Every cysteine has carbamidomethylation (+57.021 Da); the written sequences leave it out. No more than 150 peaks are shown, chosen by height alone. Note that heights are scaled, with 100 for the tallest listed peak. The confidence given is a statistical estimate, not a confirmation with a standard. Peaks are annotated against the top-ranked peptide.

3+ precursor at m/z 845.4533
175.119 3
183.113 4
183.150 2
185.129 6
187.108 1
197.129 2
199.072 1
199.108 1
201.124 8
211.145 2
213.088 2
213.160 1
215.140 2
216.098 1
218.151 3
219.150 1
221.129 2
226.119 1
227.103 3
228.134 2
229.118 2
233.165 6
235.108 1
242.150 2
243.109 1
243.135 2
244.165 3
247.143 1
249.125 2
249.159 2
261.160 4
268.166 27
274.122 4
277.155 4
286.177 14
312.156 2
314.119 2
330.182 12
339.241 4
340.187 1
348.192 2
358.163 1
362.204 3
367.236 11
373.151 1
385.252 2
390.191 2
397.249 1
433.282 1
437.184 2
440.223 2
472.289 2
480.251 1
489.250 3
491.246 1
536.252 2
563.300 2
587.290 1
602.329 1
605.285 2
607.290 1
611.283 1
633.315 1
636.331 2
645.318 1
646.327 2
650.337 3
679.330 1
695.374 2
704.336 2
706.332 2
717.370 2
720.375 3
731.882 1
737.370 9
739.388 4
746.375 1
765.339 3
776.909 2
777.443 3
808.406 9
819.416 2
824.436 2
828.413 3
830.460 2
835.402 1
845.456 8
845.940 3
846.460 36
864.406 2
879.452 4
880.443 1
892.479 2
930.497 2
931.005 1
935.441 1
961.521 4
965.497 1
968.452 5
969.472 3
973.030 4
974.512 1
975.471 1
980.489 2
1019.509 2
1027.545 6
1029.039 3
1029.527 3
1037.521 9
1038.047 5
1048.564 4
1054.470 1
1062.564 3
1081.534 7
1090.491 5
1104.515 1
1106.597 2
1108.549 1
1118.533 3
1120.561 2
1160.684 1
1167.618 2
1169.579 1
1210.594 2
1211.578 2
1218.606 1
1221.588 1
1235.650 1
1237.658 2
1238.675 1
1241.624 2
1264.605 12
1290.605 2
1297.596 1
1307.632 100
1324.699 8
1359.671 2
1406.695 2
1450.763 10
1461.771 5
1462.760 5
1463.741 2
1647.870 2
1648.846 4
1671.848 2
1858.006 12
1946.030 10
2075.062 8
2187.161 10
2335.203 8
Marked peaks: 183.113 = b(2)-H2O, 201.124 = b(2), 244.165 = y(2), 330.182 = b(3)-H2O, 348.192 = b(3), 489.250 = y(4), 602.329 = y(5), 739.388 = y(6), 824.436 = y(15)++, 845.456 = precursor+++, 973.030 = y(18)++, 974.512 = b(9), 1029.039 = y(19)-NH3++, 1037.521 = y(19)++, 1062.564 = y(9)-NH3, 1167.618 = y(21)++, 1237.658 = y(11), 1324.699 = y(12), 1461.771 = y(13), 1647.870 = y(15), 1858.006 = y(17), 2187.161 = y(20)
Peptide call: VTFLESPISVHSGTINIHINMPK (prob. 99%)
Elemental formula: C114H184N30O33S; Calculated mass: 2533.3363 Da; Error: +0.7 ppm; Backbone bonds with an ion: 14 of 22; Source protein: Complement C3b.1 isoform X1 (c3b.1, A0A8M3B5N7); Protein's organism: Danio rerio; Order taken from the database: V1-T2, P7-I8, G13-I17, N20-M21, P22-K23

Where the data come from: Sample: Danio rerio. Experimental condition: material: regenerating mandible tissue. Proteins were subjected to digestion with trypsin. Mass spectrometer: Q Exactive HF. Note that fragments of known charge are reported as if singly charged.